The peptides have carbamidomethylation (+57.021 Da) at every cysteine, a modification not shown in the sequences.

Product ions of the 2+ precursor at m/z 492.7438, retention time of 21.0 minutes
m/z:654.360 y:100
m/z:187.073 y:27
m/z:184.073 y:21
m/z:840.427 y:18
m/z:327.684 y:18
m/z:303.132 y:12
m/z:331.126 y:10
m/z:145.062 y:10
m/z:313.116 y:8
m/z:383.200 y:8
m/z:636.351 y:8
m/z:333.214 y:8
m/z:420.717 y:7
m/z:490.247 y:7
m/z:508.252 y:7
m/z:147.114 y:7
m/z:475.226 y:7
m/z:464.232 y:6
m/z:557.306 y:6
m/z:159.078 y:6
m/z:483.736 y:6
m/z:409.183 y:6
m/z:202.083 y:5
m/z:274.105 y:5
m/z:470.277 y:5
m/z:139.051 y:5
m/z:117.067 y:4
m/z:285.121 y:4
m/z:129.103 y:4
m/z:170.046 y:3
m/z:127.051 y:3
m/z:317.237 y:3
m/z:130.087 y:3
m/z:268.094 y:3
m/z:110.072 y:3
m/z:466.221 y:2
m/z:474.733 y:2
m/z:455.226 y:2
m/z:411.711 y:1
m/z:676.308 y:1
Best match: GSGEPSHSVK - very high
Formula: C40H65N13O16; Monoisotopic mass: 983.4672 Da; Mass error: +5.9 ppm; Bond coverage: 8 of 9; Species: Homo sapiens; Measured neutral mass: 983.473 Da
Fragment matches:
| m/z | ion |
|---|---|
| 110.072 | imm. H |
| 117.067 | a2 |
| 127.051 | b2-H2O |
| 129.103 | y1-H2O |
| 130.087 | y1-NH3 |
| 145.062 | b2 |
| 147.114 | y1 |
| 159.078 | int GE-CO |
| 184.073 | b3-H2O |
| 187.073 | int GE |
| 202.083 | b3 |
| 274.105 | int SGE |
| 303.132 | a4 |
| 313.116 | b4-H2O |
| 327.684 | y6++ |
| 331.126 | b4 |
| 333.214 | y3 |
| 383.200 | y7-H2O++ |
| 409.183 | int PSHS |
| 411.711 | y8-H2O++ |
| 420.717 | y8++ |
| 455.226 | y9-H2O++ |
| 464.232 | y9++ |
| 470.277 | y4 |
| 483.736 | precursor-H2O++ |
| 508.252 | int PSHSV |
| 557.306 | y5 |
| 636.351 | y6-H2O |
| 654.360 | y6 |
| 840.427 | y8 |

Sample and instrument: Source organism: Homo sapiens. Dissociation method: HCD.